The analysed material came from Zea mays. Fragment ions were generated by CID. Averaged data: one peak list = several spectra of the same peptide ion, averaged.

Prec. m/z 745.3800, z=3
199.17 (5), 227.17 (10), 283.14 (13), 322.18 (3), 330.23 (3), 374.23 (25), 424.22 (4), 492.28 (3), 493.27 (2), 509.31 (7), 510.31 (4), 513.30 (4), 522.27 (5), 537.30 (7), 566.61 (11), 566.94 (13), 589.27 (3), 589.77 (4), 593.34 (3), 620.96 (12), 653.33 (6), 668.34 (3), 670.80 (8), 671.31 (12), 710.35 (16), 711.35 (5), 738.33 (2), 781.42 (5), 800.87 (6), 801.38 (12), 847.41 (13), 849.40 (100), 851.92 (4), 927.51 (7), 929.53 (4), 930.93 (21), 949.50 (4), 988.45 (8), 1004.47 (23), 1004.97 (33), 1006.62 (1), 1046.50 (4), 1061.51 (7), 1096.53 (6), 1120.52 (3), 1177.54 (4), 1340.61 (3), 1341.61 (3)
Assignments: a2 at 199.17, b2 at 227.17, y2 at 322.18, b3 at 374.23, y7^2 at 424.22, a4 at 509.31, a4 isotope at 510.31, b4 at 537.30, y10^2 at 589.27, y10^2 isotope at 589.77, y15^3 at 620.96, y5 at 653.33, y11^2 at 670.80, y11^2 isotope at 671.31, y6 at 710.35, y6 isotope at 711.35, internal PLFYGC[+57.0215] at 738.33, y13^2 at 800.87, y13^2 isotope at 801.38, y7 at 847.41, y14^2 at 849.40, y15^2 at 930.93, y16^2 at 1004.47, y16^2 isotope at 1004.97, y9 at 1120.52, y10 at 1177.54, y11 at 1340.61, y11 isotope at 1341.61
Possible identities:
* LLFYPLFYGC[+57.0215]LHGPSFFR [0.99]
Elemental formula: C112H152N24O23S
Monoisotopic mass: 2233.1183 Da
Order not fixed by the main ion series: L6-F7, C10-L11, P14-F16, F17-R18